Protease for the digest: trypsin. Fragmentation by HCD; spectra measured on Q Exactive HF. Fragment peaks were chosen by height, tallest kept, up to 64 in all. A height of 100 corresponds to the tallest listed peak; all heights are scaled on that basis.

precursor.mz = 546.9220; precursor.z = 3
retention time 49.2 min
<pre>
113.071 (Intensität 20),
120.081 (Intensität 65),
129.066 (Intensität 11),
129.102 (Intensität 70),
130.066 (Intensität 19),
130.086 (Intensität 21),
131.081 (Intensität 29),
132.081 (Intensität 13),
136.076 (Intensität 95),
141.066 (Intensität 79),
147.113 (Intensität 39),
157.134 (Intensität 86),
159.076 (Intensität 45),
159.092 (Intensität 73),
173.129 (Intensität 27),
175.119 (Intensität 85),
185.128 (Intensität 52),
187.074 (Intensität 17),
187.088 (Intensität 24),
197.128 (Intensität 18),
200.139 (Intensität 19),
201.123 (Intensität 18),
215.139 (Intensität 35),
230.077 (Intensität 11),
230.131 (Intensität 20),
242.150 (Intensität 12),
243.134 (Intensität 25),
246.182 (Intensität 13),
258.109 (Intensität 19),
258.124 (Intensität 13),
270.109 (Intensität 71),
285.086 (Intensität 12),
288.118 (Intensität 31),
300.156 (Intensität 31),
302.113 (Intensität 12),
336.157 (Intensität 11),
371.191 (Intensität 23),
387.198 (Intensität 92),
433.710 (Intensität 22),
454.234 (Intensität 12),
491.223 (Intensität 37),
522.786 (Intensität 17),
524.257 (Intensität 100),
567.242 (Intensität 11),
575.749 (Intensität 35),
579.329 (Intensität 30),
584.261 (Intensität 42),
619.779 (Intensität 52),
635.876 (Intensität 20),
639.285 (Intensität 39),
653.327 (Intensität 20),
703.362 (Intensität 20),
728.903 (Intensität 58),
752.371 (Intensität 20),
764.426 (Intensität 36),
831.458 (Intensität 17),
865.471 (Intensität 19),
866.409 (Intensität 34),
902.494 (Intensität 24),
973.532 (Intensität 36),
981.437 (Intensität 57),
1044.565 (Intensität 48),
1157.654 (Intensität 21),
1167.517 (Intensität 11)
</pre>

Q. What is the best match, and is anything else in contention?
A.
* GTELAWDNLDHPDR	confident

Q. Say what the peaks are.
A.
131.081 a2
141.066 b2-H2O
159.076 b2
159.092 immonium W
175.119 y1
215.139 int EL-CO
230.077 int DN
243.134 int EL
258.124 int AW
270.109 b3-H2O
288.118 b3
302.113 int WD
387.198 y3
433.710 y7^2
454.234 b5-H2O
491.223 y8^2
524.257 y4
575.749 y9-NH3^2
584.261 y9^2
619.779 y10^2
639.285 y5
752.371 y6
866.409 y7
981.437 y8
1167.517 y9
Looks chimeric with: LAGEILAAAKEEGAAVK (3+), giving y1 147.113, b2 185.128, b3 242.150, y2 246.182, b4 371.191, y7 703.362, y8 831.458, y9 902.494, y10 973.532, y11 1044.565, y12 1157.654